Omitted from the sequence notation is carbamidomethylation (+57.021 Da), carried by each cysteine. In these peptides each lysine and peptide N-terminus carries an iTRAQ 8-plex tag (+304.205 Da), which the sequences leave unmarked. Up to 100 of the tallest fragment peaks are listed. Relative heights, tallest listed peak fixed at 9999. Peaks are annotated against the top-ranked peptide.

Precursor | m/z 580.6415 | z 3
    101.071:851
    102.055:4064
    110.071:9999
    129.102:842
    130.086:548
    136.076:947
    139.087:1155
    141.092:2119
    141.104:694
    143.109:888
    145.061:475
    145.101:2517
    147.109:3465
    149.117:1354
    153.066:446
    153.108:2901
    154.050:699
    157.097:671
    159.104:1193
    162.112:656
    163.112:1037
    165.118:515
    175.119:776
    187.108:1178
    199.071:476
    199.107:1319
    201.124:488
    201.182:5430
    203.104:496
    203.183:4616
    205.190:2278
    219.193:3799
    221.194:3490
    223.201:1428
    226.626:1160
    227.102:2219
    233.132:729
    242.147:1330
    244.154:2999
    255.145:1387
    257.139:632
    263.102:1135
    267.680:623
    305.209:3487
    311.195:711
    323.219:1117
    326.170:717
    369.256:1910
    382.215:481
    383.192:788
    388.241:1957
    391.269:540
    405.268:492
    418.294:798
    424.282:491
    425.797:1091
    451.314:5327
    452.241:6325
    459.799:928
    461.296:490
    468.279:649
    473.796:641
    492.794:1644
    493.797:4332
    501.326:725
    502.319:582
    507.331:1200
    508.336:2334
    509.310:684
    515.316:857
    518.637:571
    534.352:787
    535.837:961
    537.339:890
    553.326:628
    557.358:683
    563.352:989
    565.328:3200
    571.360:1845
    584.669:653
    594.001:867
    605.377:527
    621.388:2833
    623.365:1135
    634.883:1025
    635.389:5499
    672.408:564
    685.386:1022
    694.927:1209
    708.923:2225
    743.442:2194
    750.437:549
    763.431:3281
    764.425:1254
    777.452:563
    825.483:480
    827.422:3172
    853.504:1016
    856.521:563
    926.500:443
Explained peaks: 451.314: y1 +K; 685.386: y3 +SM(+15.99); 452.241: b1 +M(+15.99); 565.328: b2 +I; 827.422: b4 +FD; 926.500: b5 +V; 534.352: y2-CH4SO; 621.388: y3-CH4SO; 537.339: a2; 102.055: imm E; 305.209: tag ion
Top hit: M(+15.99)IFDVESM(+15.99)K (0.90)
Modifications: oxidation on M1 and oxidation on M8; Formula: C62[13C]14H126N16[15N]2O23S2; Theoretical neutral mass: 1738.9095 Da; Backbone bonds with an ion: 6 of 8; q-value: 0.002

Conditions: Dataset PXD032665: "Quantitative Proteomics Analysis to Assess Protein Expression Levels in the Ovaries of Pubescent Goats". The biological material was derived from Capra hircus. The sample: strain: Anhui white goat; material: ovary; itraq mix: prepubertal and pubertal ovaries. The protease here was trypsin. Measurements were performed with Q Exactive HF as the instrument.